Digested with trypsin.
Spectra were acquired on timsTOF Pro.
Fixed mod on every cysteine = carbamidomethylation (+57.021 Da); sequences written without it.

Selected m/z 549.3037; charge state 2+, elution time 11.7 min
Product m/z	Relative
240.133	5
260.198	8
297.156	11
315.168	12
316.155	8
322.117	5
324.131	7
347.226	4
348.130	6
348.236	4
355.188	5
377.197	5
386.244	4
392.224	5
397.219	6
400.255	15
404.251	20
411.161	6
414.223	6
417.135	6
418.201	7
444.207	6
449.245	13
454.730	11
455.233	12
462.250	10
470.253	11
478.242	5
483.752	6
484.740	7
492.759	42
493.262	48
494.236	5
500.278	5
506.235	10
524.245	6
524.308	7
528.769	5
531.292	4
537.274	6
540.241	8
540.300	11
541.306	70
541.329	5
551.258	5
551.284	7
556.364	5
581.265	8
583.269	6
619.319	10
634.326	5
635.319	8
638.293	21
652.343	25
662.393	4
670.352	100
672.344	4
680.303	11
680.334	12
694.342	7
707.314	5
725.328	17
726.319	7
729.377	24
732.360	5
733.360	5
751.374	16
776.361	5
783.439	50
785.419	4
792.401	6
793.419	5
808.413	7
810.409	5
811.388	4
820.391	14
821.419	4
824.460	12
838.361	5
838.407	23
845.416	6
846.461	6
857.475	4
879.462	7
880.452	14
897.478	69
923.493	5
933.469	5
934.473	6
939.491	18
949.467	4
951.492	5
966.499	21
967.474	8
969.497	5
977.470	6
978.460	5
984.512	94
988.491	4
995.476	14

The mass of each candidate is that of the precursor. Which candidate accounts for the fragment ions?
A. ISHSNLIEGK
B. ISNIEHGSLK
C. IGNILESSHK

B
How many b and y ions does each candidate match? 6 for A, 16 for B and 3 for C.

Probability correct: 99%
Annotated peaks: y2 +LK at 260.198; y3 +S at 347.226; y4 +G at 404.251; y5 +H at 541.306; y6 +E at 670.352; y7 +I at 783.439; y7^2+ at 392.224; y8 +N at 897.478; y8^2+ at 449.245; y9 +S at 984.512; y9^2+ at 492.759; b3 +ISN at 315.168; b6 +IEH at 694.342; b7 +G at 751.374; b8 +S at 838.407; b9 +L at 951.492; y4-H2O at 386.244; y6-H2O at 652.343; y8-H2O at 879.462; y8-NH3 at 880.452; y9-H2O at 966.499; y9-NH3 at 967.474; y9-H2O^2+ at 483.752; b3-H2O at 297.156; b7-H2O at 733.360; b8-H2O at 820.391; b9-H2O at 933.469; b9-NH3 at 934.473; a8 at 810.409; a9 at 923.493; prec-H2O^2+ at 540.300; int(EHG) at 324.131; int(EHGS) at 411.161; int(SNIE) at 444.207; int(NIEH) at 494.236; y9^2+ isotope at 493.262